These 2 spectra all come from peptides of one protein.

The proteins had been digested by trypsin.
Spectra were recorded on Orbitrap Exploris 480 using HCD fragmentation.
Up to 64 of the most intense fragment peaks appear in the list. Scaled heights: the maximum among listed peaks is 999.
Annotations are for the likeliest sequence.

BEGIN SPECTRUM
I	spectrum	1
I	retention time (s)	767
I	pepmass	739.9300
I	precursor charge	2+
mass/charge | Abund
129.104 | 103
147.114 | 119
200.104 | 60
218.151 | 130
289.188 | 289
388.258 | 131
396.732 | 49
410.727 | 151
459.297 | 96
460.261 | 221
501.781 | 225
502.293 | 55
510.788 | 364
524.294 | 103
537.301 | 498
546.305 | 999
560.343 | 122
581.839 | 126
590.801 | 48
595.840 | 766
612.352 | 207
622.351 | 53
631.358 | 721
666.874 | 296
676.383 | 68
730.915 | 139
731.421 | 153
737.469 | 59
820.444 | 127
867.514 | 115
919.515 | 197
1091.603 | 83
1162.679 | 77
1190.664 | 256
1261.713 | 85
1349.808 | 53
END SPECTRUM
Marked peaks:
* 129.104 = y1-H2O
* 147.114 = y1
* 218.151 = y2
* 289.188 = y3
* 388.258 = y4
* 410.727 = b8^2
* 459.297 = y5
* 460.261 = b9^2
* 501.781 = b10-H2O^2
* 510.788 = b10^2
* 537.301 = b11-H2O^2
* 546.305 = b11^2
* 560.343 = y6
* 595.840 = b12^2
* 612.352 = b6
* 622.351 = b13-H2O^2
* 631.358 = b13^2
* 666.874 = b14^2
* 731.421 = prec-NH3^2
* 820.444 = b8
* 867.514 = y9
* 919.515 = b9
* 1091.603 = b11
* 1162.679 = a12
* 1190.664 = b12
* 1261.713 = b13
Candidate peptides:
* LGGRIDAHVTAVAAK	99%

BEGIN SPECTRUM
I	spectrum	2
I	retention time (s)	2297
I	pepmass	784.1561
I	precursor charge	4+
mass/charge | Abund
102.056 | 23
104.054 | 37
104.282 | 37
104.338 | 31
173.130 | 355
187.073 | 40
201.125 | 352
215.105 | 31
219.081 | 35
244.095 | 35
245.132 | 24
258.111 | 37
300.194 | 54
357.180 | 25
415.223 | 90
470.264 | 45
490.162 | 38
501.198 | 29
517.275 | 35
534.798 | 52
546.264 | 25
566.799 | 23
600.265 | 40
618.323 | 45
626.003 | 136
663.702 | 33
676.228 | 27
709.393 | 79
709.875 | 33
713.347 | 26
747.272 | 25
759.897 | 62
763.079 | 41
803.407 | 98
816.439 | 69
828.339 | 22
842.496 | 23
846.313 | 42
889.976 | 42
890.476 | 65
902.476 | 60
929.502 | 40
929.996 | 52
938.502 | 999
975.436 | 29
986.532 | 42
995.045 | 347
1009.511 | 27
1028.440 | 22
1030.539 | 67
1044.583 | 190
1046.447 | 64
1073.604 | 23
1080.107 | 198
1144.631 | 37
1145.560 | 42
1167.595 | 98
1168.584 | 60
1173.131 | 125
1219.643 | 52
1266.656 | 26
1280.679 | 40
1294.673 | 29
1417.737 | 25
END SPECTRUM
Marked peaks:
* 102.056 = immonium E
* 104.054 = immonium M
* 173.130 = a2
* 187.073 = int(GE)
* 201.125 = b2
* 215.105 = int(VD)
* 244.095 = int(GGE)
* 245.132 = int(PF)
* 258.111 = int(GEA)
* 300.194 = b3
* 357.180 = int(GEAV)
* 415.223 = b4
* 517.275 = y5
* 546.264 = b5
* 618.323 = y6
* 626.003 = y17^3
* 663.702 = y18^3
* 759.897 = y14^2
* 803.407 = y8
* 816.439 = y15^2
* 889.976 = y16^2
* 890.476 = y16^2 iso1
* 902.476 = y9
* 929.502 = y17-H2O^2
* 929.996 = y17-NH3^2
* 938.502 = y17^2
* 986.532 = y18-NH3^2
* 995.045 = y18^2
* 1028.440 = b11-H2O
* 1030.539 = y10
* 1044.583 = y19^2
* 1046.447 = b11
* 1080.107 = y20^2
* 1144.631 = y21^2
* 1167.595 = y11
* 1173.131 = y22^2
* 1280.679 = y12
* 1294.673 = y25^2
* 1417.737 = y13
Candidate peptides:
* SLVDMGGEGEAVLPFLTHLHQVGQTGSTPR	99%

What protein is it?
Electron transfer flavoprotein subunit alpha (C3Y92_01760, A0A4P6HI49, Solidesulfovibrio carbinolicus).

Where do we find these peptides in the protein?
LGGRIDAHVTAVAAK (111-125), SLVDMGGEGEAVLPFLTHLHQVGQTGSTPR (249-278).

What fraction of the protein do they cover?
45 of 339 amino acid residues (13%).